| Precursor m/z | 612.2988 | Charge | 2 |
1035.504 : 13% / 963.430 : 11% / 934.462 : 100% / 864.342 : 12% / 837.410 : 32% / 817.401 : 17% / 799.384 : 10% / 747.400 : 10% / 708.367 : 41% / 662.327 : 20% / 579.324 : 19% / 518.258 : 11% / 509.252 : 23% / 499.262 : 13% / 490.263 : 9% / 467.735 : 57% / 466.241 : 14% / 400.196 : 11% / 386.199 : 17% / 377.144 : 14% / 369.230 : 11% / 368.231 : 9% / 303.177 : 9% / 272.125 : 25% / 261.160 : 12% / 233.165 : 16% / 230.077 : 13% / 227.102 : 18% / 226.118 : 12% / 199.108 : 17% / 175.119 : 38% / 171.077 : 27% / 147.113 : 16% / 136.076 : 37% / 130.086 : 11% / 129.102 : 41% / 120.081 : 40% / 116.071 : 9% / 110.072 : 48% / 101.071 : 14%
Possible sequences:
1) STTPEELYQR, very high, 99%
PTMs: none | Theoretical neutral mass: 1222.5830 Da | Error: +0.1 ppm | Cleavages seen: 8 of 9 | Protein match: Neuroblastoma amplified sequence (Nbas, E9Q411) | Measured neutral mass: 1222.583 Da | Order taken from the database: S1-T2
Peak labels: 101.071 [Q immonium], 136.076 [Y immonium], 171.077 [b2-H2O], 175.119 [y1], 199.108 [TP internal], 227.102 [PE internal], 272.125 [b3-H2O], 303.177 [y2], 466.241 [y3], 467.735 [y7 2+], 509.252 [y8-H2O 2+], 518.258 [y8 2+], 579.324 [y4], 708.367 [y5], 837.410 [y6], 934.462 [y7], 1035.504 [y8]

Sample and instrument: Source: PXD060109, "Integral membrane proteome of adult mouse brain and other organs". The sample derives from Mus musculus. The sample: genotype: wild type; material: lung; extract: integral membrane fraction (carbonate-extracted); time: adult. The digestion used trypsin.